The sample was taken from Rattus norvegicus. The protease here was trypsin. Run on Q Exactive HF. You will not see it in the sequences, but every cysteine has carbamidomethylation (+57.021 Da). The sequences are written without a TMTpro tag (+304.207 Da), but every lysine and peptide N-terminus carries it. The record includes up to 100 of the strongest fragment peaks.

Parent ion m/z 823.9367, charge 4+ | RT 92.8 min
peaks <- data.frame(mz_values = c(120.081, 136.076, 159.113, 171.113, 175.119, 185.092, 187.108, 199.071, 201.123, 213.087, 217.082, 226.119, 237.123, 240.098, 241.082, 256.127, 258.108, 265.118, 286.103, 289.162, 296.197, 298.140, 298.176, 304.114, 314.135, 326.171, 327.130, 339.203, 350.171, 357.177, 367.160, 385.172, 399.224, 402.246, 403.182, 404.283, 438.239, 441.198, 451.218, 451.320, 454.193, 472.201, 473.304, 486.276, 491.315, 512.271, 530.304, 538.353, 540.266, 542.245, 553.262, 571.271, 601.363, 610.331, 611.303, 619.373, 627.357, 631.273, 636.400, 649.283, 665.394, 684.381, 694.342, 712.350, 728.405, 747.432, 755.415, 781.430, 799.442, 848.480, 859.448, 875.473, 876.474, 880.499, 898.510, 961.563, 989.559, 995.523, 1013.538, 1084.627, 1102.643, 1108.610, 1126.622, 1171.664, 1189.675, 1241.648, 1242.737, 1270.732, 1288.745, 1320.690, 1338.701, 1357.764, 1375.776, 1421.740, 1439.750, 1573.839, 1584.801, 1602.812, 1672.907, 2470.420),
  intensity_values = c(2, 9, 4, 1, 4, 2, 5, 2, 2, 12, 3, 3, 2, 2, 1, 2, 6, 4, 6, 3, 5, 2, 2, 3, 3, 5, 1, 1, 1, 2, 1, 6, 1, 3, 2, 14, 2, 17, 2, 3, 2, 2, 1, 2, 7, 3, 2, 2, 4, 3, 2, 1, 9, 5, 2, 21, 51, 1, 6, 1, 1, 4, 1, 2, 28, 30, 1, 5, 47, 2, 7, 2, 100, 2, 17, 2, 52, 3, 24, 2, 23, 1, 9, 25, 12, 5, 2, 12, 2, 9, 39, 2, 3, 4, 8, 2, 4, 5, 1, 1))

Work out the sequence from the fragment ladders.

Taking the precursor at m/z 823.9367 with its charge of 4+, we get a neutral mass of 3291.718 Da.

y series, read from the C-terminus, beginning at water plus a proton (19.018):
y1 175.119: +156.101 = R
y2 289.162: +114.043 = N
y3 402.246: +113.084 = L/I
y4 530.304: +128.058 = Q
y5 627.357: +97.053 = P
y6 728.405: +101.048 = T
y7 799.442: +71.037 = A
y8 898.510: +99.068 = V
y9 1013.538: +115.028 = D
y10 1126.622: +113.084 = L/I
y11 1241.648: +115.026 = D
y12 1338.701: +97.053 = P
y13 1439.750: +101.049 = T
y14 1602.812: +163.062 = Y
From: last y ion; to: whole peptide (MH+); difference: 1689.91 = unidentified residues

b series, N-terminal end first, starting from the mass of a proton (1.007):
b1 404.283: +403.276 = V with the terminal +304.21
b2 491.315: +87.032 = S
b3 619.373: +128.058 = Q
b4 747.432: +128.059 = Q
b5 876.474: +129.042 = E
b6 989.559: +113.085 = L/I
b7 1102.643: +113.084 = L/I
b8 1189.675: +87.032 = S
b9 1288.745: +99.070 = V
b10 1375.776: +87.031 = S

The complement of y 1602.812 lies 315.14 from b 1375.776: unidentified residues

These singly charged ions give only part of the sequence: VSQQELLSVS[315.14 Da]YTPDLDVATPQLNR. Mass does not tell L from I, so L stands for either.

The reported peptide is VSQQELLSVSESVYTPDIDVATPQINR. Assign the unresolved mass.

315.14 = ESV (calculated 315.143)
Calculated mass 3291.716 Da; observed 3291.718 Da.

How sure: confident
Peak labels:
| m/z | ion |
|---|---|
| 136.076 | immonium Y |
| 159.113 | int SV-CO |
| 171.113 | int VA |
| 175.119 | y1 |
| 185.092 | int PD-CO |
| 187.108 | int SV |
| 199.071 | int SE-H2O |
| 201.123 | int LS |
| 213.087 | int PD |
| 217.082 | int SE |
| 226.119 | int PQ |
| 237.123 | int YT-CO |
| 240.098 | int QE-H2O |
| 258.108 | int QE |
| 265.118 | int YT |
| 286.103 | int SES-H2O |
| 289.162 | y2 |
| 304.114 | int SES |
| 314.135 | int TPD |
| 326.171 | int PDI |
| 339.203 | int PQI |
| 350.171 | int SVY |
| 399.224 | int IDVA |
| 402.246 | y3 |
| 403.182 | int SVSE |
| 404.283 | b1 |
| 441.198 | int PDID |
| 451.218 | int SVYT |
| 473.304 | b2-H2O |
| 491.315 | b2 |
| 530.304 | y4 |
| 540.266 | int PDIDV |
| 601.363 | b3-H2O |
| 610.331 | y5-NH3 |
| 611.303 | int PDIDVA |
| 619.373 | b3 |
| 627.357 | y5 |
| 728.405 | y6 |
| 747.432 | b4 |
| 781.430 | y7-H2O |
| 799.442 | y7 |
| 848.480 | a5 |
| 859.448 | b5-NH3 |
| 876.474 | b5 |
| 880.499 | y8-H2O |
| 898.510 | y8 |
| 961.563 | a6 |
| 989.559 | b6 |
| 995.523 | y9-H2O |
| 1013.538 | y9 |
| 1084.627 | b7-H2O |
| 1102.643 | b7 |
| 1108.610 | y10-H2O |
| 1126.622 | y10 |
| 1171.664 | b8-H2O |
| 1189.675 | b8 |
| 1241.648 | y11 |
| 1270.732 | b9-H2O |
| 1288.745 | b9 |
| 1320.690 | y12-H2O |
| 1338.701 | y12 |
| 1357.764 | b10-H2O |
| 1375.776 | b10 |
| 1421.740 | y13-H2O |
| 1439.750 | y13 |
| 1573.839 | b12-H2O |
| 1584.801 | y14-H2O |
| 1602.812 | y14 |
| 1672.907 | b13-H2O |